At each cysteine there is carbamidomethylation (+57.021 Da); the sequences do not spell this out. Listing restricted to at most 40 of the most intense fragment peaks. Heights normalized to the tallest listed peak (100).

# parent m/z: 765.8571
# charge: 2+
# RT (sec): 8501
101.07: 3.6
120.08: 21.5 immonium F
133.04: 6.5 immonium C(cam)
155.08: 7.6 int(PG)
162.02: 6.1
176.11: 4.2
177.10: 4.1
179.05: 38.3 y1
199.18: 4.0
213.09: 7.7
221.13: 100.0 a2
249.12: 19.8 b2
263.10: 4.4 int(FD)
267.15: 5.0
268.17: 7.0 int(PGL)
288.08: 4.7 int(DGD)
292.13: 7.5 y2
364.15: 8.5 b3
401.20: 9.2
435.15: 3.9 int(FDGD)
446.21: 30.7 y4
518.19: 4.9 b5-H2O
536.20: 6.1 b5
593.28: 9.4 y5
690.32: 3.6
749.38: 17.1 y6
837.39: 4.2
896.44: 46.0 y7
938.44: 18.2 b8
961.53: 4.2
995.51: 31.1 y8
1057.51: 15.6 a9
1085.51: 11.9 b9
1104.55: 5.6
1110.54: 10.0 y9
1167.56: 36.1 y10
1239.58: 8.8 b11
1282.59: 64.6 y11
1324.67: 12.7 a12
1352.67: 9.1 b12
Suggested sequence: TFDGDVFRFPGLC (0.99)
Formula: C70H99N17O20S; Monoisotopic mass: 1529.6973 Da; Precursor mass error: +1.5 ppm; Matched intensity: 90%; Bonds covered: 10 of 12; Precursor neutral mass: 1529.700 Da; Order not shown by the fragments: T1-F2, P10-G11

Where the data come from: The sample was prepared from Homo sapiens. Sample details: material: stimulated saliva; extract: LysC and trypsin digest; method: nano-LC C18 reversed phase, Q Exactive HF, top12 DDA HCD. Peptide fragmentation: HCD.